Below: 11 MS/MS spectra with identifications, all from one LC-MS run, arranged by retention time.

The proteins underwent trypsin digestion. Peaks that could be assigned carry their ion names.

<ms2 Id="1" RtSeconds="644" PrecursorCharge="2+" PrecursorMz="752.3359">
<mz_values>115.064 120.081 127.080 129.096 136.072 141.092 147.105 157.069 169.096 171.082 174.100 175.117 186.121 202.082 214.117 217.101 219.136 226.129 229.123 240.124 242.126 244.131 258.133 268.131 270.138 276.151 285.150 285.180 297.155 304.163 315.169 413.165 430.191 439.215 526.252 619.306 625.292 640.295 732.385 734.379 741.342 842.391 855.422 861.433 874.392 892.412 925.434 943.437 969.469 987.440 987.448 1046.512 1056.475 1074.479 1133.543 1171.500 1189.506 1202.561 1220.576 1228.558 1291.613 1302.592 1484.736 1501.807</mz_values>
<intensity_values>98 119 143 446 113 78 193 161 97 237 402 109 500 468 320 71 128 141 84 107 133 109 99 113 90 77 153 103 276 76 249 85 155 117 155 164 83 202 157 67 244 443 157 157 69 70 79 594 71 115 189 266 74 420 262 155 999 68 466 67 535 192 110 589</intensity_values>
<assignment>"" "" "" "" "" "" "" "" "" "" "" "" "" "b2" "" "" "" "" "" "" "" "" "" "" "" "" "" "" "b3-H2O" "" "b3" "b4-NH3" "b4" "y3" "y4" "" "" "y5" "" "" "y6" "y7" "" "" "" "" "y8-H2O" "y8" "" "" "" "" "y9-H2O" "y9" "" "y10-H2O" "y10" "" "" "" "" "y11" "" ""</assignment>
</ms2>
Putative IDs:
1. NSIDMTTTNSYEK, probability 0.99
Formula: C61H98N16O26S | Neutral mass: 1502.657 Da
Likely co-fragmented peptide: NVASSGQELSVEER (2+), giving b2 214.117, y2 304.163, y5 619.306, y6 732.385, y7 861.433, y9 1046.512, y10 1133.543, y11 1220.576, y12 1291.613

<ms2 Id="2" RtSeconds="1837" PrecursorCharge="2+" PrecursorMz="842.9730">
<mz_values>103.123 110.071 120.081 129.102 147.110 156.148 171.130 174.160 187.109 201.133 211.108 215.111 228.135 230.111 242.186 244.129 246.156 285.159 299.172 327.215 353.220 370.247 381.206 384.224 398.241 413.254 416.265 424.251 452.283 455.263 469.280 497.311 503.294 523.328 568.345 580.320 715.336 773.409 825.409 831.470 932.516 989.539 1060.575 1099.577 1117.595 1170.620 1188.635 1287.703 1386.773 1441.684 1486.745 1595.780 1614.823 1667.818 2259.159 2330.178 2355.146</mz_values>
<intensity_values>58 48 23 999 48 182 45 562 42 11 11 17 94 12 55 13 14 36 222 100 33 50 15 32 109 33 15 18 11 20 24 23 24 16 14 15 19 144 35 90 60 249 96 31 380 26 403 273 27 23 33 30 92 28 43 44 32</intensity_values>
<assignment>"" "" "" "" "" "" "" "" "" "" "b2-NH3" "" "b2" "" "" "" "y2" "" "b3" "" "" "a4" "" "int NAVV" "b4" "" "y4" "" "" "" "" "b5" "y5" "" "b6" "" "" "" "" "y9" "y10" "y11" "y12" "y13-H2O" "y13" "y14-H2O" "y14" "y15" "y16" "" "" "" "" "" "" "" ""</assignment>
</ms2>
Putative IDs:
1. LNAVVAGAGTGGTISGIAR, probability 0.99
Formula: C71H125N23O24 | Neutral mass: 1683.931 Da

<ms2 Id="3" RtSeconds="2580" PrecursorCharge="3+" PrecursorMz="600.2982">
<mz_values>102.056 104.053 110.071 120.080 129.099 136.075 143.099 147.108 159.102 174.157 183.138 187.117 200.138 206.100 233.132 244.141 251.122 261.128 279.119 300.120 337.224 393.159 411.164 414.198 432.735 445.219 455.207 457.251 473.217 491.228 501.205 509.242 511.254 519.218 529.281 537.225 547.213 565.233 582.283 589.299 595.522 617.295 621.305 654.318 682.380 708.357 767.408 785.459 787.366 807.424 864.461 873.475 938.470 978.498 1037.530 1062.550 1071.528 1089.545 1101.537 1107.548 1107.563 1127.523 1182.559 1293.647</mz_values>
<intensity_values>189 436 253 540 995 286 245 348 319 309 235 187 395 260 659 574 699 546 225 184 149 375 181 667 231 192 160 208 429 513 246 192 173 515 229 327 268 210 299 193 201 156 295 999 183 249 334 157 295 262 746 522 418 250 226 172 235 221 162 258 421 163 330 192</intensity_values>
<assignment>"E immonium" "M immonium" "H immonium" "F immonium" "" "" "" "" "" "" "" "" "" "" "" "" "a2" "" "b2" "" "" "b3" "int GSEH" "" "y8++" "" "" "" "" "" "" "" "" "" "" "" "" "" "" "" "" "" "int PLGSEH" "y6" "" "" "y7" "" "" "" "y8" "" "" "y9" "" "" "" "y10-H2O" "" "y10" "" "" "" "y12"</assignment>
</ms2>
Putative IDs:
1. MFNISVENPLGSEHPK, probability 0.99
Formula: C79H123N21O25S | Neutral mass: 1797.873 Da

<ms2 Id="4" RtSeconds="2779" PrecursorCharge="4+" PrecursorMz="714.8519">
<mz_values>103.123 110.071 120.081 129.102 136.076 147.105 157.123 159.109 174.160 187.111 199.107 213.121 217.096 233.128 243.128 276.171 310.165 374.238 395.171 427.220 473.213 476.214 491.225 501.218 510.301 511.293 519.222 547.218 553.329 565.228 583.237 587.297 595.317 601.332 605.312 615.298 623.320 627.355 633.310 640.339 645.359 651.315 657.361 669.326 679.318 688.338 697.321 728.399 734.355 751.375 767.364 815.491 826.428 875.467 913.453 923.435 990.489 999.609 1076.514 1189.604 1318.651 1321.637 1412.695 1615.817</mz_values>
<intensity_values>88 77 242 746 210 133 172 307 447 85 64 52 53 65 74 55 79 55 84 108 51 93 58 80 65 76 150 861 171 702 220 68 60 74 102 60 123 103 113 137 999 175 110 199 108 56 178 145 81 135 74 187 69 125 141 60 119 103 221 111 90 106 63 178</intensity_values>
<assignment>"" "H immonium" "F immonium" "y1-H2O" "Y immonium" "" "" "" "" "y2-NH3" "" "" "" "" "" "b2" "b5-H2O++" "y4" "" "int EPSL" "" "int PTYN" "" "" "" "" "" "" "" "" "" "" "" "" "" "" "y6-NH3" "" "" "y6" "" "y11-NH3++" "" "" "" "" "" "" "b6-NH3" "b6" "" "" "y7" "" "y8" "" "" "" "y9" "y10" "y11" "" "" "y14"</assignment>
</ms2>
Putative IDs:
1. FKPTYNPYTEPSLEIYSWHEGLGK, probability 0.90
Formula: C135H190N30O39 | Neutral mass: 2855.378 Da

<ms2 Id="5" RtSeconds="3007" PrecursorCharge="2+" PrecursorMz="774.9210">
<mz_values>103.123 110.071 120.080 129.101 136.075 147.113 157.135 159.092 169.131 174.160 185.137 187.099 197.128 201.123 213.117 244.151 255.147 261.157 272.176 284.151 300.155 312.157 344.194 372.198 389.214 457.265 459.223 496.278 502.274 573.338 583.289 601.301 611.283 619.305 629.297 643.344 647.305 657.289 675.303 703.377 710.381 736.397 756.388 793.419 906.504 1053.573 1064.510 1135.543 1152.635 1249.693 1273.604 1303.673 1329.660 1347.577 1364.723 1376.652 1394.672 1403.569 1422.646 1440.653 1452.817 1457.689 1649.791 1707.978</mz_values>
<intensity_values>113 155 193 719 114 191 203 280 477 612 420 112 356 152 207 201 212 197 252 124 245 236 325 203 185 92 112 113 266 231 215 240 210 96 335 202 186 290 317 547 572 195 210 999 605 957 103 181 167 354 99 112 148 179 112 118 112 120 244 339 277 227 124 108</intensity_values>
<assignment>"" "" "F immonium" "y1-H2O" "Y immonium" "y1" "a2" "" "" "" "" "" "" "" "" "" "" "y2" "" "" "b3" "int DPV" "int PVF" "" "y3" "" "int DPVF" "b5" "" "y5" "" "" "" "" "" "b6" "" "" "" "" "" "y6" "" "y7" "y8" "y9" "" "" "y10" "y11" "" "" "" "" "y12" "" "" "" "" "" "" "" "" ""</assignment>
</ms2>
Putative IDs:
1. IADPVFIGYAIQNK, probability 0.99
Formula: C73H113N17O20 | Neutral mass: 1547.827 Da

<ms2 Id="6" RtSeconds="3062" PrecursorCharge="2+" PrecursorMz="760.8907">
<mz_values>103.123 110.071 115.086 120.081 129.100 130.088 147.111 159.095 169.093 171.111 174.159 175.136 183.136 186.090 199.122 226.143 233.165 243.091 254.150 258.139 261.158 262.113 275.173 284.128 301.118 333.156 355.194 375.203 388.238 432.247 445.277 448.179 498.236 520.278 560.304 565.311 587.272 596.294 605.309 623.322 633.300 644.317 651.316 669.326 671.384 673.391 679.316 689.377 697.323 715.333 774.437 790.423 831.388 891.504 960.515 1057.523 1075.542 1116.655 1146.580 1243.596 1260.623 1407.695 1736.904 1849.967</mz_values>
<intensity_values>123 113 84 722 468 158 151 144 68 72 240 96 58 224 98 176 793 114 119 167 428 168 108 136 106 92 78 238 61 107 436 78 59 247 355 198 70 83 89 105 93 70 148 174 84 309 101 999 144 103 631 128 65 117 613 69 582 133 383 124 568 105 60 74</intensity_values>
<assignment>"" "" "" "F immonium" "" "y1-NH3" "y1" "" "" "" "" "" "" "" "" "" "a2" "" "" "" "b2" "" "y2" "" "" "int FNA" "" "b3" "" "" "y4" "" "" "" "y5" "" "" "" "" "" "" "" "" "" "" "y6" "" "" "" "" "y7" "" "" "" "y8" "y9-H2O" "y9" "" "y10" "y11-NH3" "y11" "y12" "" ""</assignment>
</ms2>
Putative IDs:
1. IFNADWTIDGLQK, probability 0.99
Formula: C70H105N17O21 | Neutral mass: 1519.767 Da

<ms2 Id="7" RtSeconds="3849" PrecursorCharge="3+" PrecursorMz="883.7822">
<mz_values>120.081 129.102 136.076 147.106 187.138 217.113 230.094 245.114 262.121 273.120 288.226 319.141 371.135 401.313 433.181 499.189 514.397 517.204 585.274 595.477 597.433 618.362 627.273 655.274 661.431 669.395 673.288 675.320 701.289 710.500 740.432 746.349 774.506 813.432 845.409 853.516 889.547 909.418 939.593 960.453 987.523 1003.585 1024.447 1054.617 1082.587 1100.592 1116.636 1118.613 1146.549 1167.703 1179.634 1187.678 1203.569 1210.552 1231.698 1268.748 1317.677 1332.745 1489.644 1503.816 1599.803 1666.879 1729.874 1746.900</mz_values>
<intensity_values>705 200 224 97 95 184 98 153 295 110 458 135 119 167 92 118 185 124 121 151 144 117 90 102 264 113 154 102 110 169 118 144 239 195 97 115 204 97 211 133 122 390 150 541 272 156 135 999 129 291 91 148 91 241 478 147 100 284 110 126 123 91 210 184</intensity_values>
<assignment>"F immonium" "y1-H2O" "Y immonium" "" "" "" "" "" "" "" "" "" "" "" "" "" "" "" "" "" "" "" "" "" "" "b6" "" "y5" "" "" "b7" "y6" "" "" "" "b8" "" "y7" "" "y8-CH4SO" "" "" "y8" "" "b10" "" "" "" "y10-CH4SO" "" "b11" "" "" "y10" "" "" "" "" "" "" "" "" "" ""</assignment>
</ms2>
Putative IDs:
1. KNIDVVAINDPFISVDYAAYM(ox)FK, probability 0.90
Formula: C123H185N27O36S | Neutral mass: 2648.325 Da

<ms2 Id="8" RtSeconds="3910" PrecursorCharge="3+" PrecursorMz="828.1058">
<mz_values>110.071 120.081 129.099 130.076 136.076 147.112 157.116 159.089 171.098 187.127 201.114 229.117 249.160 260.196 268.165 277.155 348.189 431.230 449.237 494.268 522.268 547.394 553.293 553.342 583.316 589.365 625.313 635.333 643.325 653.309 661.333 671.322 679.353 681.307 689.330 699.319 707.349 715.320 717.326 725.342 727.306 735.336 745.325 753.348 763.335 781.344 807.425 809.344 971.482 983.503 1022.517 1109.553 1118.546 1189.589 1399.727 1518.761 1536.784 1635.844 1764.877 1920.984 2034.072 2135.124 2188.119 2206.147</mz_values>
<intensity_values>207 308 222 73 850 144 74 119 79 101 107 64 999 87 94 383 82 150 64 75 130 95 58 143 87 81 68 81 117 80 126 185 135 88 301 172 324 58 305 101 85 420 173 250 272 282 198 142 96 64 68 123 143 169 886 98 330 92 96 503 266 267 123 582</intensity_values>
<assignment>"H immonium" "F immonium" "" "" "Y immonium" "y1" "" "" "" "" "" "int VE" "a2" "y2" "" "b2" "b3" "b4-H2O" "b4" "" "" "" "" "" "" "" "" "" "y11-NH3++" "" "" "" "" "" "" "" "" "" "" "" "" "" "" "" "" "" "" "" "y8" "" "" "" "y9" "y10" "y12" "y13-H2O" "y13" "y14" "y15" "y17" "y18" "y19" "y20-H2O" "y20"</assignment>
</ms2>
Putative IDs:
1. YIATIGVEVHPLAFYTNFGEIK, probability 0.99
Formula: C119H176N26O32 | Neutral mass: 2481.296 Da

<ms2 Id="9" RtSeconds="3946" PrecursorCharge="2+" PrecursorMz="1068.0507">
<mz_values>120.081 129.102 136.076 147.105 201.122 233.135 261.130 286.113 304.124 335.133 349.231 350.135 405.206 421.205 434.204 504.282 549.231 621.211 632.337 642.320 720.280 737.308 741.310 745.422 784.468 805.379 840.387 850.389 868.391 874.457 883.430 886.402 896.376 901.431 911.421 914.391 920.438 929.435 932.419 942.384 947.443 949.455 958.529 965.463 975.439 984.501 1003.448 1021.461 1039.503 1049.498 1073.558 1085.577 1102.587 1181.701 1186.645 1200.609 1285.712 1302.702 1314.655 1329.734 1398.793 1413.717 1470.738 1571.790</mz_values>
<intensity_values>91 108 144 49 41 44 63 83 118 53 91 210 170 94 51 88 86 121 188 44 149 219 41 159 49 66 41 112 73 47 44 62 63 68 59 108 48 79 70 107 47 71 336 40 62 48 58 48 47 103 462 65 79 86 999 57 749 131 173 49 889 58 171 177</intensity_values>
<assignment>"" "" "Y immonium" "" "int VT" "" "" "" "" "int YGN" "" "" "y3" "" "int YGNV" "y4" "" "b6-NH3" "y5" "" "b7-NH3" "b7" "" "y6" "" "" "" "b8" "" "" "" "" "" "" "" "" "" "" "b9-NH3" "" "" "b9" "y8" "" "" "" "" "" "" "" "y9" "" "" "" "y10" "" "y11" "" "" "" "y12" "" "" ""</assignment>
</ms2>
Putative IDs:
1. STDYGNVLVLDNVIQVTER, probability 0.99
Formula: C92H151N25O33 | Neutral mass: 2134.087 Da

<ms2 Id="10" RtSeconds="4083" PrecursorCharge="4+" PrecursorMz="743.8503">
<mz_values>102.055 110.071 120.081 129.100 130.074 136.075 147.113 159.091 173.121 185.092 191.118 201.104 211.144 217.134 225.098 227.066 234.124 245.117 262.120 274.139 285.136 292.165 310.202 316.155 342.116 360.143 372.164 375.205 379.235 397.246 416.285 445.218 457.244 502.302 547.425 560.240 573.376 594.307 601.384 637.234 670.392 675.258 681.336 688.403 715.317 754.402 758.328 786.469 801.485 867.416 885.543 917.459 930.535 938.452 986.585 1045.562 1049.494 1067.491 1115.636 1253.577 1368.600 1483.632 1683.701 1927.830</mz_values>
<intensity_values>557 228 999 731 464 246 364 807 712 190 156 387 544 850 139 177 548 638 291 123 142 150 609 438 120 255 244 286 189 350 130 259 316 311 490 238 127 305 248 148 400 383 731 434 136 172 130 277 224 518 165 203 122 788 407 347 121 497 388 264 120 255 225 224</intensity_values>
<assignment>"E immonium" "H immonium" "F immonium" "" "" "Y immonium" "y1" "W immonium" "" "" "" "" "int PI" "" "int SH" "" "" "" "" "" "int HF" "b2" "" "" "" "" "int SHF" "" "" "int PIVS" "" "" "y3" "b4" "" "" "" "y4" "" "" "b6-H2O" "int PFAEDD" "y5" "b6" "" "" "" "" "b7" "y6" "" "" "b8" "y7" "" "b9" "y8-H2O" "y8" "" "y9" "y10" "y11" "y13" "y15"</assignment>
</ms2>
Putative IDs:
1. KYPIVSIEDPFAEDDWEAWSHFYK, probability 0.99
Formula: C142H190N30O41 | Neutral mass: 2971.372 Da

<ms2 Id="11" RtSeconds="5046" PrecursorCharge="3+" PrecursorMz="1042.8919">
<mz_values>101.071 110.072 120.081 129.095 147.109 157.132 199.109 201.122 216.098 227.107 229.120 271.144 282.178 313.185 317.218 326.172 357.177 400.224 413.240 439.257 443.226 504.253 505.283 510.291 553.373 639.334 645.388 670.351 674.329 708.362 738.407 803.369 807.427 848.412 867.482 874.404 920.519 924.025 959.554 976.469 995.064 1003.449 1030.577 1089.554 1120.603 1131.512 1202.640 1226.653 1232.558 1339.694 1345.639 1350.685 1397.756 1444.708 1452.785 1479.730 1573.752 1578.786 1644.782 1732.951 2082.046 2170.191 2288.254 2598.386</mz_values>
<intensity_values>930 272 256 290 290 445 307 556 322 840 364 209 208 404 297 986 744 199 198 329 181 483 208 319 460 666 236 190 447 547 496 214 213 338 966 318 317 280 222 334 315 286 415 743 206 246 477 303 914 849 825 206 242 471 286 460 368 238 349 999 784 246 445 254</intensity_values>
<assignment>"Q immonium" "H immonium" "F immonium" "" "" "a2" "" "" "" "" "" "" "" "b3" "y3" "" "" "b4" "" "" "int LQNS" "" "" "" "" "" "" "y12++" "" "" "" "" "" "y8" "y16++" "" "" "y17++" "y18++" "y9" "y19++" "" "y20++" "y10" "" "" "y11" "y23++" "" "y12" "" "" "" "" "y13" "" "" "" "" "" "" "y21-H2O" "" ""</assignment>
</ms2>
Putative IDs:
1. ALQSQFYTQAAALPALIHILQNSTNDGIK, probability 0.99
Formula: C140H224N38O43 | Neutral mass: 3125.654 Da